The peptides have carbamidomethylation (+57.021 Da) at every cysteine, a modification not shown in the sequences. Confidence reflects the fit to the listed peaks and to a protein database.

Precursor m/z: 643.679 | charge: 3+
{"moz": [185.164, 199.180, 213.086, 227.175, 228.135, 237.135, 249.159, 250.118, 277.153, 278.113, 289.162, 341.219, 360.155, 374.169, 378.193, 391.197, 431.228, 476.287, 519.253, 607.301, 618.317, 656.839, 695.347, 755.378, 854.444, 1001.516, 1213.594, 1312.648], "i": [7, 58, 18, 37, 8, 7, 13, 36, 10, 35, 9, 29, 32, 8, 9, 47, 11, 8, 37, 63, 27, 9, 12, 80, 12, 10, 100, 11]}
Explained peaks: y3 = 289.162; y5 = 519.253; y6 = 618.317; y7 = 755.378; y7++ = 378.193; y8 = 854.444; y9 = 1001.516; y11 = 1213.594; y11++ = 607.301; y12 = 1312.648; y12++ = 656.839; b2 = 227.175; b3 = 341.219; a2 = 199.180; int PD = 213.086; int LN = 228.135; int VH = 237.135; int YI-CO = 249.159; int NY-CO = 250.118; int YI = 277.153; int NY = 278.113; int PDF = 360.155; int LNY = 391.197; int PDFVHV = 695.347
Putative peptide: LLNYIVPDFVHVTEGGR
ID confidence: 99%
PTMs: none
Elemental formula: C89H137N23O25
Monoisotopic mass: 1928.0156 Da
Matched intensity: 95%
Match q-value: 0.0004
Precursor neutral mass: 1928.015 Da

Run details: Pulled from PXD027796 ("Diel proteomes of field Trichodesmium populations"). Conditions of this sample: organism: Trichodesmium; material: colonies of mixed morphology; setting: open ocean surface, subtropical Atlantic; extract: SDS protein extract, tryptic digest. Digested with trypsin. The instrument used was Q Exactive HF.